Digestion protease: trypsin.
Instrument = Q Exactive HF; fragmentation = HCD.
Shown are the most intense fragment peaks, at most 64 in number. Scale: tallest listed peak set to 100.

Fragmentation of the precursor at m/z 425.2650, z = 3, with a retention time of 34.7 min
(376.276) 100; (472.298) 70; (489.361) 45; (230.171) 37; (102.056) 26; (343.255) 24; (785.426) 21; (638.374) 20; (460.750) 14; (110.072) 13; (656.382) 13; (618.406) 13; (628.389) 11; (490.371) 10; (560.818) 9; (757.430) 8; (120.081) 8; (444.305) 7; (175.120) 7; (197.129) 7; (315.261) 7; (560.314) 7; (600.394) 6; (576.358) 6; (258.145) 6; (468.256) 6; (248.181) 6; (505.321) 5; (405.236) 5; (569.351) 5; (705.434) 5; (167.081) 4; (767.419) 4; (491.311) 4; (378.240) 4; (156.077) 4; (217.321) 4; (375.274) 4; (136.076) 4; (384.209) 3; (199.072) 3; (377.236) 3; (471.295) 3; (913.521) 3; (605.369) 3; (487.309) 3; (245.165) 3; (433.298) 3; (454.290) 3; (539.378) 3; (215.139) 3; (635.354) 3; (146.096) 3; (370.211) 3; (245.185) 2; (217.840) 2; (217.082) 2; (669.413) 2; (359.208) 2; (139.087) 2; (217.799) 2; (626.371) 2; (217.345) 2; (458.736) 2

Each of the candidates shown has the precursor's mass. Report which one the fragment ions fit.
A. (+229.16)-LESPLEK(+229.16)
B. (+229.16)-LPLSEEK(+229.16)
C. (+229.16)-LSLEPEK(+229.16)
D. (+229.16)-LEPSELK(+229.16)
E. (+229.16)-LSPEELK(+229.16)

The peptide is (+229.16)-LEPSELK(+229.16) (D). Looking at matched b and y ions, we get 6 for A, 3 for B, 3 for C, 10 for D and 7 for E.

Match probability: 0.99
Ions assigned:
| m/z | ion |
|---|---|
| 376.276 | y1 |
| 489.361 | y2 |
| 245.185 | y2++ |
| 618.406 | y3 |
| 705.434 | y4 |
| 343.255 | b1 |
| 472.298 | b2 |
| 569.351 | b3 |
| 656.382 | b4 |
| 785.426 | b5 |
| 600.394 | y3-H2O |
| 913.521 | y6-H2O |
| 454.290 | b2-H2O |
| 638.374 | b4-H2O |
| 767.419 | b5-H2O |
| 315.261 | a1 |
| 444.305 | a2 |
| 628.389 | a4 |
| 757.430 | a5 |
| 199.072 | int SE-H2O |
| 217.082 | int SE |
| 102.056 | immonium E |
| 230.171 | whole tag |